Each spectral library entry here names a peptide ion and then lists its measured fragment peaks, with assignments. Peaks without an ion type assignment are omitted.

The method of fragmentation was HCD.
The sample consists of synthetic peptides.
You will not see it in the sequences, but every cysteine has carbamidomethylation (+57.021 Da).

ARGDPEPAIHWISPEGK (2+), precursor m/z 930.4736
-----
204.134 <52> "y_2+"
228.145 <31> "b_2+"
400.194 <999> "b_4+"
430.230 <310> "y_4+"
499.252 <37> "y_5-H2O+"
517.262 <321> "y_5+"
522.765 <41> "b_10++"
615.806 <32> "b_11++"
626.290 <119> "b_6+"
630.346 <89> "y_6+"
672.345 <27> "b_12++"
672.845 <31> "b_12++ isotope"
706.857 <28> "b_13-H2O++"
707.361 <28> "b_13-H2O++ isotope"
715.865 <68> "b_13++"
794.376 <30> "b_8+"
816.425 <125> "y_7+"
828.910 <122> "b_15++"
829.410 <137> "b_15++ isotope"
857.421 <97> "b_16++"
907.464 <177> "b_9+"
921.470 <245> "precursor-H2O++"
921.971 <356> "precursor-H2O++ isotope"
953.485 <132> "y_8+"
1044.523 <122> "b_10+"
1230.599 <63> "b_11+"
1234.660 <88> "y_11+"
1315.693 <23> "a_12+"
1343.686 <201> "b_12+"
1412.714 <61> "b_13-H2O+"
1430.720 <144> "b_13+"
1460.754 <416> "y_13+"
1461.757 <430> "y_13+ isotope"
-----
Confidence: confident

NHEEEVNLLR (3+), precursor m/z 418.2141
-----
175.119 <94> "y_1+"
200.139 <32> "int. NL-CO"
201.147 <38> "y_3++"
214.118 <34> "int. VN"
228.134 <26> "int. NL"
249.655 <28> "y_4-NH3++"
252.109 <74> "b_2+"
258.169 <73> "y_4++"
288.203 <325> "y_2+"
299.189 <26> "y_5-NH3++"
307.702 <45> "y_5++"
311.117 <42> "b_5-H2O++"
320.122 <65> "b_5++"
381.151 <53> "b_3+"
401.287 <332> "y_3+"
498.303 <205> "y_4-NH3+"
510.194 <197> "b_4+"
515.330 <985> "y_4+"
597.372 <62> "y_5-NH3+"
614.398 <75> "y_5+"
621.223 <51> "b_5-H2O+"
622.214 <59> "b_5-NH3+"
639.236 <999> "b_5+"
720.296 <34> "b_6-H2O+"
738.304 <163> "b_6+"
852.347 <99> "b_7+"
-----
Confidence: confident

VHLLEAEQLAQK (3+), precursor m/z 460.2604
-----
129.102 <77> "y_1-H2O+"
130.086 <81> "y_1-NH3+"
147.113 <275> "y_1+"
200.103 <103> "int. AQ"
201.087 <261> "int. EA"
237.134 <217> "b_2+"
257.160 <79> "y_2-H2O+"
258.144 <162> "y_2-NH3+"
275.171 <186> "y_2+"
294.179 <107> "y_5++"
296.676 <133> "b_5++"
332.194 <117> "b_6++"
346.208 <802> "y_3+"
350.218 <394> "b_3+"
396.716 <243> "b_7++"
463.302 <384> "b_4+"
570.324 <471> "y_5-NH3+"
587.351 <779> "y_5+"
592.345 <905> "b_5+"
645.371 <115> "b_6-H2O+"
663.382 <999> "b_6+"
698.382 <135> "y_6-H2O+"
716.393 <205> "y_6+"
787.430 <124> "y_7+"
792.424 <373> "b_7+"
920.483 <288> "b_8+"
-----
Confidence: confident

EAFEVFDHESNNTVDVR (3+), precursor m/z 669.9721
-----
120.081 <354> "Imm-F"
173.092 <166> "a_2+"
183.076 <123> "b_2-H2O+"
201.087 <259> "b_2+"
274.187 <486> "y_2+"
277.118 <379> "int. FE"
330.145 <209> "b_3-H2O+"
348.155 <74> "b_3+"
389.214 <179> "y_3+"
459.187 <361> "b_4-H2O+"
477.197 <73> "b_4+"
488.282 <244> "y_4+"
558.255 <149> "b_5-H2O+"
585.777 <154> "y_10++"
589.329 <164> "y_5+"
643.292 <221> "y_11++"
703.373 <116> "y_6+"
707.821 <158> "y_12-H2O++"
708.316 <301> "y_12-NH3++"
716.825 <999> "y_12++"
751.813 <121> "b_13-H2O++"
757.359 <106> "y_13-H2O++"
757.847 <231> "y_13-NH3++"
766.360 <787> "y_13++"
821.876 <138> "y_14-H2O++"
822.374 <164> "y_14-NH3++"
830.881 <484> "y_14++"
895.901 <79> "y_15-NH3++"
904.415 <631> "y_15++"
939.934 <65> "y_16++"
-----
Confidence: confident

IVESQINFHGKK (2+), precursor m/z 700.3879
-----
101.071 <119> "Imm-Q"
110.071 <132> "Imm-H"
129.102 <368> "y_1-H2O+"
130.086 <95> "y_1-NH3+"
147.112 <161> "y_1+"
185.165 <999> "a_2+"
186.124 <98> "int. GK"
201.123 <91> "int. VE-CO"
213.160 <411> "b_2+"
216.098 <148> "int. SQ"
229.118 <121> "int. VE"
323.182 <137> "int. HGK"
332.229 <140> "y_3+"
469.288 <299> "y_4+"
616.357 <158> "y_5+"
730.401 <289> "y_6+"
843.486 <181> "y_7+"
1058.571 <304> "y_9+"
1169.612 <89> "y_10-H2O+"
1170.597 <135> "y_10-NH3+"
1187.610 <290> "y_10+"
-----
Confidence: confident